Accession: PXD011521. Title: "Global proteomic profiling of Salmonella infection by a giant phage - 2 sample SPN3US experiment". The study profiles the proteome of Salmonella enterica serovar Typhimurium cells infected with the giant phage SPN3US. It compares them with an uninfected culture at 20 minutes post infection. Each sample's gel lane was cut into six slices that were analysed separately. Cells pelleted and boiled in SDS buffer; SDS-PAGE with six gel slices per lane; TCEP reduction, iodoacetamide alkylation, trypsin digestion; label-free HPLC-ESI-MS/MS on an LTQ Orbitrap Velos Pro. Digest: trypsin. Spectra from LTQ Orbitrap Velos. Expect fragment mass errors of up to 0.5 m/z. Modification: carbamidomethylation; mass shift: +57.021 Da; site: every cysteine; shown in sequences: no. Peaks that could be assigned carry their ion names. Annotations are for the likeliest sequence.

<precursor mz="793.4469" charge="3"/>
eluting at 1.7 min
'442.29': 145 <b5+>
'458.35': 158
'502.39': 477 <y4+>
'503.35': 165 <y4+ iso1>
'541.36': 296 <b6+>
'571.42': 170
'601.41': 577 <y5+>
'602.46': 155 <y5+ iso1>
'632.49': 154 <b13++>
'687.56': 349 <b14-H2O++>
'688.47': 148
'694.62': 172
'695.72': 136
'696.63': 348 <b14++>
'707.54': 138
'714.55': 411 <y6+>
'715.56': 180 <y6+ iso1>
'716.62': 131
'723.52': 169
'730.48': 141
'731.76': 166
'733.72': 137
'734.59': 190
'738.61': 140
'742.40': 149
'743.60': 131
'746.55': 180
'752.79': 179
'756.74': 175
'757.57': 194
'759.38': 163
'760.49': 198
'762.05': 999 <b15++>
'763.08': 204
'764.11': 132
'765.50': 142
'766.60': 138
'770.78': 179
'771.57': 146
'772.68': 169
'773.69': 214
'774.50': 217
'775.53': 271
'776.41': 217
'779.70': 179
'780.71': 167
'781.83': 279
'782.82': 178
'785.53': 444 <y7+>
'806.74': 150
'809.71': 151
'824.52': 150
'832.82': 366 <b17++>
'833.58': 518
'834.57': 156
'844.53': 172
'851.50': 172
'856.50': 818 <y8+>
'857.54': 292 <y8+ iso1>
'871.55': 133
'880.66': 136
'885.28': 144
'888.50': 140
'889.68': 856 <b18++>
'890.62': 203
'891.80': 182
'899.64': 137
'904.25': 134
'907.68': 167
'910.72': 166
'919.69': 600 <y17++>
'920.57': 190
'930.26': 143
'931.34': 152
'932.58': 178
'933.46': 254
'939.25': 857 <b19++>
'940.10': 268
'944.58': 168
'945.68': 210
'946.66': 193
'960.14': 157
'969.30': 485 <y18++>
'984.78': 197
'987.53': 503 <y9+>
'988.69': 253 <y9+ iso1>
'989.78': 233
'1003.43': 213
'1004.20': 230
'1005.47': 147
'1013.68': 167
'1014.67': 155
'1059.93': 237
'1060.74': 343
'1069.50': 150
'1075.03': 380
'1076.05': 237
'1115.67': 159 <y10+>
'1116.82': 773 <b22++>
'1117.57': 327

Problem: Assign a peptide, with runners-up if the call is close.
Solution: AAEGIVPKPLDATQMAALVELLK
Conf.: firm, 99%

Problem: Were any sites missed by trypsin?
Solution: Zero.

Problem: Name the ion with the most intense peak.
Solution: At m/z 762.05: b15++, corresponding to the first 15 residues (AAEGIVPKPLDATQM), charge 2+.

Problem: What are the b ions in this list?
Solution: b5, b6, b13, b14, b15, b17, b18, b19 and b22.

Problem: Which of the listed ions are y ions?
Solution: y4, y5, y6, y7, y8, y9, y10, y17 and y18.